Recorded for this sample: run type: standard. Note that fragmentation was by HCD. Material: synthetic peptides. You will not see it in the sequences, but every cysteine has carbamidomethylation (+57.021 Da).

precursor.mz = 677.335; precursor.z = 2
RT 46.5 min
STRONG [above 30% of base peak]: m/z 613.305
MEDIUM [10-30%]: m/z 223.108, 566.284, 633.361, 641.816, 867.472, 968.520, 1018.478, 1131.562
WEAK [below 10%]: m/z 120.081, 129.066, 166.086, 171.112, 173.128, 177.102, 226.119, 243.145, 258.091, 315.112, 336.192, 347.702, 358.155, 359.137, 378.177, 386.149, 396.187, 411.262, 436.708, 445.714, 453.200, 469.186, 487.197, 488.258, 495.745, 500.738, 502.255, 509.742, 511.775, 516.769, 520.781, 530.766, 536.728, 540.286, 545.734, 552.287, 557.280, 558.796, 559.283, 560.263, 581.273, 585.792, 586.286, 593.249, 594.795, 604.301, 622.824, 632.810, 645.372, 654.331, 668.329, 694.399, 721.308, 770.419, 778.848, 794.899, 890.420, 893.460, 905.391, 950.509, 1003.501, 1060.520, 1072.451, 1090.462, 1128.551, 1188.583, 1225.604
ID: AGPCTPHPSLLGF (99%)
PTMs: only the fixed ones
Formula: C61H92N16O17S
Monoisotopic mass: 1352.6547 Da
Explained intensity: 79%
Peak assignments: y1 166.086, y2 223.108, y3 336.192, y6 633.361, y7 770.419, y8 867.472, y9 968.520, y10 1128.551, y11 1225.604, y11 2+ 613.305, y12 2+ 641.816, b2 129.066, b3 226.119, b4 386.149, b5 487.197, b7 721.308, b9 905.391, b9 2+ 453.200, b10 1018.478, b10 2+ 509.742, b11 1131.562, b11 2+ 566.284, b12 1188.583, b12 2+ 594.795, y9-H2O 950.509, y11-H2O 2+ 604.301, y12-H2O 2+ 632.810, b5-H2O 469.186, b10-H2O 2+ 500.738, b11-H2O 2+ 557.280, b12-H2O 2+ 585.792, a4 358.155, precursor-H2O 2+ 668.329, LG internal 171.112, PC internal 258.091, GPC internal 315.112, PCT internal 359.137, PSLL internal 411.262, PCTPH internal 593.249, PHPSLL internal 645.372, imm(F) 120.081